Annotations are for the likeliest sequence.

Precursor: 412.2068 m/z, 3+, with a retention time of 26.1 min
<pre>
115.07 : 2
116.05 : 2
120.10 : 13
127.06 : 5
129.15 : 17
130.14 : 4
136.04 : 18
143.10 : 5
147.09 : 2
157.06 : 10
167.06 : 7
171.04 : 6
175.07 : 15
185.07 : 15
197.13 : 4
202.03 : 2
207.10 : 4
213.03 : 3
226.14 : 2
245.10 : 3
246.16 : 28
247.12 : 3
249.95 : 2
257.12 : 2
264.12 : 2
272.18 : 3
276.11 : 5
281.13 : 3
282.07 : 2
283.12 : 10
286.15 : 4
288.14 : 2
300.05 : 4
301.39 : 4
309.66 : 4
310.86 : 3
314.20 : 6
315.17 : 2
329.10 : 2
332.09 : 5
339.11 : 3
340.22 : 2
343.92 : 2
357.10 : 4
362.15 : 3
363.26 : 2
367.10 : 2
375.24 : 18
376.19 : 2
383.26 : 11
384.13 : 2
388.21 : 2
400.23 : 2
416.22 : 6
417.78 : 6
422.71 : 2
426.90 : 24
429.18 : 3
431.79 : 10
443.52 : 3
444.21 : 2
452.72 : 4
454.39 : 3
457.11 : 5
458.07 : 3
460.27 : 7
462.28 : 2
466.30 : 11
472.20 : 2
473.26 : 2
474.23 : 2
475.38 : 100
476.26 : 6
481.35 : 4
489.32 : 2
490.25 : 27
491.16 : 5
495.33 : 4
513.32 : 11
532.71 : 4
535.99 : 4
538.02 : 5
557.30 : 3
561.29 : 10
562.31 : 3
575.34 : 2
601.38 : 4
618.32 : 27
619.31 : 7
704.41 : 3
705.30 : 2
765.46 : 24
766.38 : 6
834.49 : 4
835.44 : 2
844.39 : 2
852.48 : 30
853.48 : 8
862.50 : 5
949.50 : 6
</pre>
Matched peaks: 175.07 y1 +R, 246.16 y2 +A, 375.24 y3 +E, 490.25 y4 +D, 618.32 y5 +K, 765.46 y6 +F, 852.48 y7 +S, 426.90 y7²⁺, 949.50 y8 +P, 475.38 y8²⁺, 561.29 y10²⁺ +GD, 171.04 b2 +IG, 286.15 b3 +D, 157.06 y1-H2O, 472.20 y4-H2O, 466.30 y8-H2O²⁺, 143.10 a2, 383.26 b4 or y6²⁺, 120.10 imm(F), 376.19 y3+i, 491.16 y4+i, 619.31 y5+i, 766.38 y6+i, 853.48 y7+i
Potential peptides:
- IGDPSFKDEAR [0.99]
Chemical formula: C53H83N15O19; Theoretical neutral mass: 1233.5990 Da; Precursor mass error: -0.3 ppm; Matched intensity: 56%; Order taken from the database: none

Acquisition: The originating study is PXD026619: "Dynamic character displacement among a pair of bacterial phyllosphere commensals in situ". Organisms in this study: Rhizobium sp. Leaf68 and Sphingomonas sp. Leaf257. Cleavage enzyme: trypsin. How were the spectra acquired? On Orbitrap Fusion, using HCD. Low-resolution MS/MS; allow 0.5 m/z on fragment masses.